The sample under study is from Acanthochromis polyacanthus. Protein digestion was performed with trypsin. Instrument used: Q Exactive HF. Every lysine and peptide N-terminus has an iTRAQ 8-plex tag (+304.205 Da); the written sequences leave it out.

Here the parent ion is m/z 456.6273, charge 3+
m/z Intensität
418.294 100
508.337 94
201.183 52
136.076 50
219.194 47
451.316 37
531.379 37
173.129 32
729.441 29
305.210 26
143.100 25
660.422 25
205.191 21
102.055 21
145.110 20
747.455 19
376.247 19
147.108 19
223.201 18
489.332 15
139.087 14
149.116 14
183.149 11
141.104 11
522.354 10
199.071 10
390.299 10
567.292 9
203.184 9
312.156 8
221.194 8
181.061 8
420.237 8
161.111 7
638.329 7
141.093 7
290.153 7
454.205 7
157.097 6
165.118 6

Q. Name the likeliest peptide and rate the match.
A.
1. LLESIGK - 99%

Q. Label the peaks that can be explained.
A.
b1	418.294
y2	508.337
y1	451.316
b2	531.379
b4-H2O	729.441
cleaved tag	305.210
b3	660.422
immonium E	102.055
b4	747.455
a1	390.299

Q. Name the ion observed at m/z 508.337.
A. m/z: 508.337 | Ion: y2 | Description: the last 2 residues (GK), charge 1+

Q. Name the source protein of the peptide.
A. Prohibitin (A0A3Q1FWQ2), residues 4 to 10 (other genes whose proteins hold it: 1).

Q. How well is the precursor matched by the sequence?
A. The expected m/z is 456.6288, making the error -3.3 ppm.